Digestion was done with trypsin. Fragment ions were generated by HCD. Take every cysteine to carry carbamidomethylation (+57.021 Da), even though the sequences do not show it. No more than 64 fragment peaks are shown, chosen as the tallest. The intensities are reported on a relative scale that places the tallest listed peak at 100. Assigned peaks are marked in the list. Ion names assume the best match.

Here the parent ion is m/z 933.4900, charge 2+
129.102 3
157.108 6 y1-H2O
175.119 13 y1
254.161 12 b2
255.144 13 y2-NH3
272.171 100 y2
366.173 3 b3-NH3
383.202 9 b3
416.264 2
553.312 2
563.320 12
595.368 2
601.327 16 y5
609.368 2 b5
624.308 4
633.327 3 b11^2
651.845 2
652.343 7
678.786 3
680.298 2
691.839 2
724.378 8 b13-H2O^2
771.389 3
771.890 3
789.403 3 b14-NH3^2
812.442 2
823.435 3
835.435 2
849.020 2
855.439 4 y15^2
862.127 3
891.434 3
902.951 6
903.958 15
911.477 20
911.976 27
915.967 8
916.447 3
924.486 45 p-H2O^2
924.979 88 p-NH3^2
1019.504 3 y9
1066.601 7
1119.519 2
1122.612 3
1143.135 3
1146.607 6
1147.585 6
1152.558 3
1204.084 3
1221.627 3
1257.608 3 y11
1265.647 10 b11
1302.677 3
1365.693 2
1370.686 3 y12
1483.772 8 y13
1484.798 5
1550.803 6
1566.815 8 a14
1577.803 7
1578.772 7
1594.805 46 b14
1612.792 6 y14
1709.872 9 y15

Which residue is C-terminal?
R, arginine.

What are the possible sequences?
  RPELLTHSTTEVTQ(deam)PR (0.99)